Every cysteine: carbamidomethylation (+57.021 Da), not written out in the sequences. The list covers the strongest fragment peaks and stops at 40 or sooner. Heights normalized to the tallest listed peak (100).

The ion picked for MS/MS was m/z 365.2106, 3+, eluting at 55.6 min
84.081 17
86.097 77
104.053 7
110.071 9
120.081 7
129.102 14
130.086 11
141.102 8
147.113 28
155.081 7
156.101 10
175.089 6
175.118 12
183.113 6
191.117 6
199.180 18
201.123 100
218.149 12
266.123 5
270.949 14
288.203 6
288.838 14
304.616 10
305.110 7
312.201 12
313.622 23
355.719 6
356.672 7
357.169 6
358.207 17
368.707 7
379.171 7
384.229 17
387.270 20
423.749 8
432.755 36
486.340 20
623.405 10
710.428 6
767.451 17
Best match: DIPGSHVVIR selected as M+1
Certainty: strong
Modifications: none
Molecular formula: C48H81N15O14
Calculated mass: 1091.6087 Da
Precursor neutral mass: 1092.610 Da (M+1 peak)
Assigned peaks: 86.097 = imm L/I | 110.071 = imm H | 155.081 = int(PG) | 175.118 = y1 | 201.123 = a2 | 288.203 = y2 | 288.838 = y8+++ | 312.201 = y5++ | 355.719 = y6++ | 379.171 = int(PGSH) | 384.229 = y7++ | 387.270 = y3 | 423.749 = y8-H2O++ | 432.755 = y8++ | 486.340 = y4 | 623.405 = y5 | 710.428 = y6 | 767.451 = y7

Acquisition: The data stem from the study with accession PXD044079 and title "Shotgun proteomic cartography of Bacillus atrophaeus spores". The biological source of the sample is Bacillus atrophaeus ATCC 9372. The sample was digested using trypsin. Acquisition was done on Q Exactive HF.